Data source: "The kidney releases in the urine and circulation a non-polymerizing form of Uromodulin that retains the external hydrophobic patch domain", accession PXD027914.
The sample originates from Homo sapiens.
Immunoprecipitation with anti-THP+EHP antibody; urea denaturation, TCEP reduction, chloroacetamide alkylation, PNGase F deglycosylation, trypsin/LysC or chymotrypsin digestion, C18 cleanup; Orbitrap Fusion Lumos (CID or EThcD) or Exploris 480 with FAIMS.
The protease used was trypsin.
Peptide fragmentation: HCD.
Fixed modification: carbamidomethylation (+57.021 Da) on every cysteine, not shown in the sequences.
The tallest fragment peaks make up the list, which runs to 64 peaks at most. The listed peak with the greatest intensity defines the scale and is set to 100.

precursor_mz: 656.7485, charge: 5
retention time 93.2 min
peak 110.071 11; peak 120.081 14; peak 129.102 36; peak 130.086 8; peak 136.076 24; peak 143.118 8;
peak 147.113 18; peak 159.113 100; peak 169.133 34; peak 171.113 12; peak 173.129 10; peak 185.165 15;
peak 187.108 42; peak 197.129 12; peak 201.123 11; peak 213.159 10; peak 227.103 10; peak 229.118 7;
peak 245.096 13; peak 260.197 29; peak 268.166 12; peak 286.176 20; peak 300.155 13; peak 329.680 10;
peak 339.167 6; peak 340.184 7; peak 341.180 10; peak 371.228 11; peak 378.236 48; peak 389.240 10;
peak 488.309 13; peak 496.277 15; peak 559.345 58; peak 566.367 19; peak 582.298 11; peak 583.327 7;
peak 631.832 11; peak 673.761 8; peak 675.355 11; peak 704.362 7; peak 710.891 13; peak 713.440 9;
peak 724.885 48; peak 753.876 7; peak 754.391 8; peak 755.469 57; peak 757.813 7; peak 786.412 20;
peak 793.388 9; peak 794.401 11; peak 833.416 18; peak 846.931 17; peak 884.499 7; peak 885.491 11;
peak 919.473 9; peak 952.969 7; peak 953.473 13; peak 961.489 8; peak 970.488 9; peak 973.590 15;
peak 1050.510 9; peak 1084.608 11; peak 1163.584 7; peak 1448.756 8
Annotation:
147.113 → y1 +K
260.197 → y2 +L
389.240 → y3 +E
488.309 → y4 +V
559.345 → y5 +A
755.469 → y7 +PV
378.236 → y7++
884.499 → y8 +E
1084.608 → y10 +SL
187.108 → b2 +SV
286.176 → b3 +V
754.391 → b7
675.355 → b13++
1448.756 → b14 +V
724.885 → b14++
846.931 → b16++ +PM(+15.99)
952.969 → b18++ +PD
129.102 → y1-H2O
130.086 → y1-NH3
371.228 → y3-H2O
268.166 → b3-H2O
159.113 → a2
143.118 → internal LG-CO
169.133 → internal VP-CO
171.113 → internal LG
173.129 → internal SL-CO
185.165 → internal VL-CO
197.129 → internal VP
201.123 → internal SL
213.159 → internal VL
227.103 → internal EP
229.118 → internal VE
245.096 → internal PM(+15.99)
300.155 → internal AVE
340.184 → internal LEP
341.180 → internal PDK
496.277 → internal PVAVE
704.362 → internal PDKYSL
110.071 → immonium H
136.076 → immonium Y
953.473 → b18++ M+1
Assignment: SVVLMSHLGRPDGVPM(+15.99)PDKYSLEPVAVELK (very high, 99%)
Mods: oxidation on M16
Elemental formula: C146H239N37O44S2
Calculated mass: 3278.7043 Da
Explained intensity: 77%
Backbone bonds with an ion: 15 of 29
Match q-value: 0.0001
Species: Homo sapiens
Measured neutral mass: 3278.706 Da